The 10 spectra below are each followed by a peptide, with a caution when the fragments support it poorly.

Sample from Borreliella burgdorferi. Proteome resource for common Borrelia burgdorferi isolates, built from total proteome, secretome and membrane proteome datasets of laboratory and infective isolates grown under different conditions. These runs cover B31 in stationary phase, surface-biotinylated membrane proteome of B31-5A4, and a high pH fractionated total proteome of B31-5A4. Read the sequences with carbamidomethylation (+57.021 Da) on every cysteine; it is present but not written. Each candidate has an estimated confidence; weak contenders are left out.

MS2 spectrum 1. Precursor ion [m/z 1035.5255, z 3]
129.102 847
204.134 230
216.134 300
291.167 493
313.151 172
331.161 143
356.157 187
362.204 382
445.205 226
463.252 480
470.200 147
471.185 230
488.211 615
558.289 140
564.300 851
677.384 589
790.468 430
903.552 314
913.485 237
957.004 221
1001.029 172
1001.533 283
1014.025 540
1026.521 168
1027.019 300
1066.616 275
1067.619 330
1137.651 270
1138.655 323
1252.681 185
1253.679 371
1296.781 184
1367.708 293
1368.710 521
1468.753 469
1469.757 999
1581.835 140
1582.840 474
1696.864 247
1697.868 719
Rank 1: unassigned

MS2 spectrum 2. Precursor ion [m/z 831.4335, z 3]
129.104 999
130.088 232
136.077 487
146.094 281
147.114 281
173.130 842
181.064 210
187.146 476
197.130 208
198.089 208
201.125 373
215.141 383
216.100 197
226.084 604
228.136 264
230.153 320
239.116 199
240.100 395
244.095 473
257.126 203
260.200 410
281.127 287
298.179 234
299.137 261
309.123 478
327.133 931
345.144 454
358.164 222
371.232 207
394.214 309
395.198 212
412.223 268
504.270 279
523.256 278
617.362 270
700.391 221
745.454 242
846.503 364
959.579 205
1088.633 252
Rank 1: unknown

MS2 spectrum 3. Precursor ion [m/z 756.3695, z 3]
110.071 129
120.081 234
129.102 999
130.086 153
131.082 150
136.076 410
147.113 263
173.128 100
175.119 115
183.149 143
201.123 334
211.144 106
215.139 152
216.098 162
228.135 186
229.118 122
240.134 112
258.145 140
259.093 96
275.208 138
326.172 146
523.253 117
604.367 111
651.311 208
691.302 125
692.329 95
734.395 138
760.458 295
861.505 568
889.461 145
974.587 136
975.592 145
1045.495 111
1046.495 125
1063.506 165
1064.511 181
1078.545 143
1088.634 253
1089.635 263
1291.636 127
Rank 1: no peptide assigned

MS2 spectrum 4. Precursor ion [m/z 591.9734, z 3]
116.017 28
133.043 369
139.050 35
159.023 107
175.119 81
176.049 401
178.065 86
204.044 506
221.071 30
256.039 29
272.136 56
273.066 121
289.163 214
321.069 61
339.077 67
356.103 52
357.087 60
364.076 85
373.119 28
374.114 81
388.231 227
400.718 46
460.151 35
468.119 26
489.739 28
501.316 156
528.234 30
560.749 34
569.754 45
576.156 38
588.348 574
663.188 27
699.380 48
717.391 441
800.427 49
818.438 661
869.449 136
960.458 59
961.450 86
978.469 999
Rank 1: no reliable match

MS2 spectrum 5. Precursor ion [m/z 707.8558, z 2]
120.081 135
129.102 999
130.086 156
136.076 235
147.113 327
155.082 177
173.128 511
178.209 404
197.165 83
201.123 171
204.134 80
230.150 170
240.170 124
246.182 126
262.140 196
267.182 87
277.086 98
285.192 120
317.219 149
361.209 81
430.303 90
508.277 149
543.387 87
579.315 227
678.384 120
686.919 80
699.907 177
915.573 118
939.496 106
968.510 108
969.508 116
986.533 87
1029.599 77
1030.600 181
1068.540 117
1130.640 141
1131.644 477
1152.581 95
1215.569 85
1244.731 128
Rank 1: no confident match

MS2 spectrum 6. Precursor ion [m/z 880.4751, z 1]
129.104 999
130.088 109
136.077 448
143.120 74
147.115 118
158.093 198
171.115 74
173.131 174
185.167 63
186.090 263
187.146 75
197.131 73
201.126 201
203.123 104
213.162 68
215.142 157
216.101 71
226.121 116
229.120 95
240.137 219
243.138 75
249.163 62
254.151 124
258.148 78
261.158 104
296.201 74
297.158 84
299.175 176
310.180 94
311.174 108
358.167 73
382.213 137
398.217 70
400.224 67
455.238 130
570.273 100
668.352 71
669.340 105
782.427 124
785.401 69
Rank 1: unidentified

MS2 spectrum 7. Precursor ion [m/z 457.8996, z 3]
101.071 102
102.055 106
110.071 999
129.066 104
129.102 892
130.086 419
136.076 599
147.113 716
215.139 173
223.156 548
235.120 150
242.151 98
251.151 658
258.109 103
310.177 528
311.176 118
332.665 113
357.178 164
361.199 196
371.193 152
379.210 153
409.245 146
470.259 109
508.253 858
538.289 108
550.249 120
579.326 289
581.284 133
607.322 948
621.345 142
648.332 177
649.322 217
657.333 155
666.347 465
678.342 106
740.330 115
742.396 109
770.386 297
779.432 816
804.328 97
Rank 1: no reliable match

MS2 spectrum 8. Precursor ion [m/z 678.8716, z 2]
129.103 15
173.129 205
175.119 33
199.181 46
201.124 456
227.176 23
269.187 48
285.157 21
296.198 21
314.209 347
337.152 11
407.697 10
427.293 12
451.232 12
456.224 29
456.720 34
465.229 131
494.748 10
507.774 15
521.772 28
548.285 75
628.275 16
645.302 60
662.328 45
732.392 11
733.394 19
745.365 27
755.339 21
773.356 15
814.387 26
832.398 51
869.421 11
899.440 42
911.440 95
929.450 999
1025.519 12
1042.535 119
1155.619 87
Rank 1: none found

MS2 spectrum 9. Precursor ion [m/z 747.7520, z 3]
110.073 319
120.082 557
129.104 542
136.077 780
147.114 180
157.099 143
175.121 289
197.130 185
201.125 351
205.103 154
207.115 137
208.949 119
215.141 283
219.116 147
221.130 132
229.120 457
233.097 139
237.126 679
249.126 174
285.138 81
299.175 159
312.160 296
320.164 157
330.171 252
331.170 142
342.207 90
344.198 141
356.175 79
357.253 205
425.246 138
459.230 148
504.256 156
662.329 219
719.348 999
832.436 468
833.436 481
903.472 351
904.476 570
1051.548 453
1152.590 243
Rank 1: unidentified

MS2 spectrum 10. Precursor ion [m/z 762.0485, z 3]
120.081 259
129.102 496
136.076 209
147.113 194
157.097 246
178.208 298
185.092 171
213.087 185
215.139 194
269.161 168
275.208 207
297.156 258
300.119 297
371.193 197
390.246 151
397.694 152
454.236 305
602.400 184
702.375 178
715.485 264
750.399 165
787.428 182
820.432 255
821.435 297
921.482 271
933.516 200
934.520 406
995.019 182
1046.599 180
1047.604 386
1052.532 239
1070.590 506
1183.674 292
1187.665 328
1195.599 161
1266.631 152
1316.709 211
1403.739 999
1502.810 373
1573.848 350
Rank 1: unknown